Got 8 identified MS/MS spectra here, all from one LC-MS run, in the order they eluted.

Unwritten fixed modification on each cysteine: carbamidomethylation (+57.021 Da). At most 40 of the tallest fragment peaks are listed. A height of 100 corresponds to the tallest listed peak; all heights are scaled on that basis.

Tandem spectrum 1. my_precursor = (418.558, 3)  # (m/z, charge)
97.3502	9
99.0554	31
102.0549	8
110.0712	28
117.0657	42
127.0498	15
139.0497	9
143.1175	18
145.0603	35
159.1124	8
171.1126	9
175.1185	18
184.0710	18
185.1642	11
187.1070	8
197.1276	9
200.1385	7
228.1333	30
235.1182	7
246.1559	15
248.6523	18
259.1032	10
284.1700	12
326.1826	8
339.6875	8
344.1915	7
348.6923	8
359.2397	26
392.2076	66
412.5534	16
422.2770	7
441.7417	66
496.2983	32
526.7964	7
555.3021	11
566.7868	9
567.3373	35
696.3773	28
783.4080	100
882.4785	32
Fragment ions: y1 175.12; y2 246.16; y3 359.24; y4 496.30; y4^2 248.65; y5 567.34; y5^2 284.17; y6 696.38; y6^2 348.69; y7 783.41; y7^2 392.21; y8 882.48; y8^2 441.74; y10^2 526.80; y11^2 555.30; b2 145.06; b4 259.10; y6-18^2 339.69; b2-18 127.05; b3-18 184.07; a2 117.07; p-18^3 412.55; int. GI-28 143.12; int. VS-28 159.11; int. GI 171.11; int. VS 187.11; int. GGI 228.13; immonium E 102.05; immonium H 110.07
Proposed peptide: GSGGIVSEAHLAR, 99%
Share of listed intensity explained: 86%; Bond coverage: 11 of 12

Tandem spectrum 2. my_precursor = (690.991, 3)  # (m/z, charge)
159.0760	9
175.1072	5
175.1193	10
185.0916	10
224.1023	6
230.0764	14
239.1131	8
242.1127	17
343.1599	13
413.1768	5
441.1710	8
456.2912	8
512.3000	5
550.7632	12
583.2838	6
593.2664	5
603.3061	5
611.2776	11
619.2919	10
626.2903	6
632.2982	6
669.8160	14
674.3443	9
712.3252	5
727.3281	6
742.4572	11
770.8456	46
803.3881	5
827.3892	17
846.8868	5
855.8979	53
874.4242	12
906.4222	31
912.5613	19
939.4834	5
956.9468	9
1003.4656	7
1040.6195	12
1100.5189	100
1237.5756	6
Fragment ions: y1 175.12; y5 603.31; y6 674.34; y7 803.39; y8 874.42; y9 1003.47; y10 1100.52; y10^2 550.76; y11 1237.58; y11^2 619.29; y12^2 669.82; y13^2 727.33; y14^2 770.85; y15^2 827.39; y16^2 855.90; y17^2 906.42; y18^2 956.95; b2 159.08; y16-18^2 846.89; b3-18 242.11; b4-18 343.16; int. TH 239.11; int. SDTH 441.17
Proposed peptide: ASTTGISDTHPEAEAGELER, 99%
Share of listed intensity explained: 75%; Bond coverage: 15 of 19

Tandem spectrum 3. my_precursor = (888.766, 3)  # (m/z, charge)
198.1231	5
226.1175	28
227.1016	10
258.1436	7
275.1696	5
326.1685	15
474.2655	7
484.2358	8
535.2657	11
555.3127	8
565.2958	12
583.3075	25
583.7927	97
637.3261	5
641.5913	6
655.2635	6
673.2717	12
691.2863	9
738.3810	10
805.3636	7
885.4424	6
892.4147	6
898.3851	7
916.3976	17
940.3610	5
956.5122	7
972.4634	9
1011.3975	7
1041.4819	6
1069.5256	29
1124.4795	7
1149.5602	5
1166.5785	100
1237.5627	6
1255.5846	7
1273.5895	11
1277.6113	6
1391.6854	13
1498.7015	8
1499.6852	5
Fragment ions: y2 275.17; y4 474.27; y5 637.33; y6 738.38; y7 885.44; y8 972.46; y9 1069.53; y9^2 535.27; y10 1166.58; y10^2 583.79; y12 1391.69; y20^2 1041.48; b3 258.14; b5 484.24; b6 583.31; b14 1273.59; b16 1498.70; y10-17 1149.56; y11-17 1277.61; b6-18 565.30; b14-18 1255.58; a6 555.31; int. PQ-28 198.12; int. PQ 226.12; int. PE 227.10; int. PEV 326.17
Proposed peptide: LGSPEVPSSSSTGSPQPPSFTYAQQK, 90%
Share of listed intensity explained: 81%; Bond coverage: 12 of 25

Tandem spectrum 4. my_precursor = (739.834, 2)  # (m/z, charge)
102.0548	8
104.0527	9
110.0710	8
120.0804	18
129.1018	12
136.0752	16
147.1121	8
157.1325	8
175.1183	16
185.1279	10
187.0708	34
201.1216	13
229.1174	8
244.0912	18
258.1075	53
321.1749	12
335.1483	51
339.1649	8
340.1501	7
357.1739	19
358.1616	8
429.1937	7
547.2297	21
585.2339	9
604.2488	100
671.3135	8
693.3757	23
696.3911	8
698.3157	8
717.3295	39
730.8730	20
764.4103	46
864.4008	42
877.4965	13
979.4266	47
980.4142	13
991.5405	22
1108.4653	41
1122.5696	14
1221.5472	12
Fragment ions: y1 175.12; y2 335.15; y4 547.23; y5 604.25; y6 717.33; y7 864.40; y8 979.43; y9 1108.47; y10 1221.55; b2 187.07; b3 258.11; int. AL-28 157.13; int. AL 185.13; int. LED-18 340.15; int. LED 358.16; int. ALED 429.19; immonium E 102.05; immonium F 120.08
Proposed peptide: GEALEDFIGPDCR, 99%
Share of listed intensity explained: 62%; Bond coverage: 10 of 12
Likely also present: QDLMNIAGTTLSSK [z=2] - y1 147.11; b2 244.09; y3 321.17; b3 357.17; y7 693.38; y8 764.41; y9 877.50; y10 991.54

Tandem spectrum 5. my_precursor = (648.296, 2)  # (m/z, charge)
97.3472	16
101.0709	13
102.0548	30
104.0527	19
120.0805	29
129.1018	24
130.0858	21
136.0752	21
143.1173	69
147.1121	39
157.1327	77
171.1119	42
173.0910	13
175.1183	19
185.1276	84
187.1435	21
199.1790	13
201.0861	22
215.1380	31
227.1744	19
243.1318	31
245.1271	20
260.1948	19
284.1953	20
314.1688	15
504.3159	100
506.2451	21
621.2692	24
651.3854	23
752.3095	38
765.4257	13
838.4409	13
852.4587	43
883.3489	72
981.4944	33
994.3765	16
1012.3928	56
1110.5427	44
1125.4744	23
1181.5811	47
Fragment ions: y1 147.11; y4 506.25; y5 621.27; y6 752.31; y7 883.35; y8 1012.39; y9 1125.47; b2 171.11; b3 284.20; y1-18 129.10; y1-17 130.09; y8-18 994.38; a2 143.12; immonium E 102.05; immonium M 104.05
Proposed peptide: GLLEMMDTEEK, 99%
Share of listed intensity explained: 40%; Bond coverage: 7 of 10
Likely also present: IAEESNFPFIK [z=2] - b2 185.13; y2 260.19; b3 314.17; y4 504.32; y5 651.39; y6 765.43; y7 852.46; y8 981.49; y9 1110.54; y10 1181.58

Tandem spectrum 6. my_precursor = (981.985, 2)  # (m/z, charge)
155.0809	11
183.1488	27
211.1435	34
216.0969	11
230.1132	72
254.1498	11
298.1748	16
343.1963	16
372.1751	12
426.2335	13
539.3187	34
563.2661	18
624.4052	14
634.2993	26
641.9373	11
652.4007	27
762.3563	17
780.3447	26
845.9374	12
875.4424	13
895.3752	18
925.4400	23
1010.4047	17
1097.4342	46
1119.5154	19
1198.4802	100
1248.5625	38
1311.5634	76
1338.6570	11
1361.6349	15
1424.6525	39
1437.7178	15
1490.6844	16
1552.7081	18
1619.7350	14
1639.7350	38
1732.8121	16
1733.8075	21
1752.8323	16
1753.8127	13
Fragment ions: y6 780.34; y7 895.38; y8 1010.40; y9 1097.43; y10 1198.48; y11 1311.56; y12 1424.65; y13 1552.71; y14 1639.74; y15 1752.83; y16^2 925.44; b2 211.14; b5 539.32; b6 652.40; a2 183.15; a6 624.41; int. SQ 216.10; int. PLS 298.17; int. PLSQ 426.23
Proposed peptide: IPLSQLLTSDDMTMNQR, 99%
Share of listed intensity explained: 60%; Bond coverage: 11 of 16
Likely also present: TQLEELEDELQATEDAK [z=2] - b2 230.11; b3 343.20; y5 563.27; y6 634.30; y7 762.36; y8 875.44; y10 1119.52; y11 1248.56; y12 1361.63; y13 1490.68; y14 1619.74; y15 1732.81

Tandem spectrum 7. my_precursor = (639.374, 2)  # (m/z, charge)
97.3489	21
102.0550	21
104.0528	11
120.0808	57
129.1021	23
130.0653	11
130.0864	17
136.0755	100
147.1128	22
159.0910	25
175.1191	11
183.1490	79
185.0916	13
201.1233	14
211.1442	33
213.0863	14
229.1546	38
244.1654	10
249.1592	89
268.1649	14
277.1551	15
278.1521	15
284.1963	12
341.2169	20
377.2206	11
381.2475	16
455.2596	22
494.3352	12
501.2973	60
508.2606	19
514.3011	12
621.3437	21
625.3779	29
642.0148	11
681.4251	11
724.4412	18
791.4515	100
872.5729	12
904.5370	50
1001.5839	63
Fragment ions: y1 147.11; y2 278.15; y3 377.22; y4 508.26; y5 621.34; y7 791.45; y8 904.54; y9 1001.58; y9^2 501.30; b2 277.16; y1-18 129.10; y1-17 130.09; a2 249.16; int. PL-28 183.15; int. PL 211.14; int. PLG 268.16; int. LGL 284.20; int. PLGL 381.25; int. PLGLL 494.34; immonium M 104.05; immonium Y 136.08
Proposed peptide: LYPLGLLMVMK, 99%
Share of listed intensity explained: 68%; Bond coverage: 8 of 10

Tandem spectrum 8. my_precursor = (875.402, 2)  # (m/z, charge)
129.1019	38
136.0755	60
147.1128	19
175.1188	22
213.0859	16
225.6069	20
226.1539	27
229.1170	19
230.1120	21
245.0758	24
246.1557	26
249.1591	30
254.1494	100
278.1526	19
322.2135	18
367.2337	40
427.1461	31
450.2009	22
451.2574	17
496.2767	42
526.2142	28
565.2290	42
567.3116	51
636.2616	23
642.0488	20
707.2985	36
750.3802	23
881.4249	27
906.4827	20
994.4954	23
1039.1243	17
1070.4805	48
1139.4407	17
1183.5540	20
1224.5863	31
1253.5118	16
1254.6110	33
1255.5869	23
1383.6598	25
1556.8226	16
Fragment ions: y1 147.11; y6 750.38; y7 881.42; y8 994.50; y10 1224.59; b4 427.15; b5 526.21; y1-18 129.10
Proposed peptide: [Gln->pyro-Glu]-QADEVTEIMLNNFDK, 90%
Share of listed intensity explained: 19%; Bond coverage: 6 of 14

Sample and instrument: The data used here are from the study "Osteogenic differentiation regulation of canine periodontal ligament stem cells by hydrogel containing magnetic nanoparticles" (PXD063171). Source organism: Canis lupus lupus. Experimental condition: material: periodontal ligament stem cells. Proteolysis was carried out with trypsin. Instrument | Q Exactive.